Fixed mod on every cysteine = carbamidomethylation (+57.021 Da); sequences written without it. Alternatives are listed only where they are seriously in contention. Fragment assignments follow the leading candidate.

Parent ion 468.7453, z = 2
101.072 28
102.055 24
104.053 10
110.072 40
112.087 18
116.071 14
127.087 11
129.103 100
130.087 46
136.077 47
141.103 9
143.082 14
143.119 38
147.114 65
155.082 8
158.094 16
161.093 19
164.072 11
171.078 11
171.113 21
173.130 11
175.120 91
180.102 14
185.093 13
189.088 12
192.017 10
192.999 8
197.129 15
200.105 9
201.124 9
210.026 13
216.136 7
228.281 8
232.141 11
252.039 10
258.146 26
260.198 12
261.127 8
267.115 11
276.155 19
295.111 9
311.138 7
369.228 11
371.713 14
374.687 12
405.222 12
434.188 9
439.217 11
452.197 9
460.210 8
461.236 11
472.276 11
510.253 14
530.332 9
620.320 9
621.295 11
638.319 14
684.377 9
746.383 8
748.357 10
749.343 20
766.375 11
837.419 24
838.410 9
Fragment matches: y1 +K (147.114), y2 +E (276.155), y3 +Y (439.217), y4 +A (510.253), y5 +Q (638.319), y6 +Q (766.375), y7 +A (837.419), b2 +VA (171.113), y1-H2O (129.103), y1-NH3 (130.087), y2-H2O (258.146), y5-NH3 (621.295), y6-H2O (748.357), y6-NH3 (749.343), y6-H2O++ (374.687), a2 (143.119), imm. Q (101.072), imm. E (102.055), imm. Y (136.077)
Peptide: VAQQAYEK
Probability: 99%
Modifications: none | Elemental formula: C41H65N11O14 | Explained intensity: 47% | Cleavages seen: 7 of 7 | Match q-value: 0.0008 | Stretches of unproven order: none

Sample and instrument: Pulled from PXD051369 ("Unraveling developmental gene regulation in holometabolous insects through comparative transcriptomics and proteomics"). Sample species: Bombyx mori. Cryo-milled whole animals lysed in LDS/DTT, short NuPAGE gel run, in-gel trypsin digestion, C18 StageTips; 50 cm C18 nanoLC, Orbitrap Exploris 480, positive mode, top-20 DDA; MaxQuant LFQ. The protease used was trypsin. Precursors were fragmented using HCD; instrument: Orbitrap Exploris 480.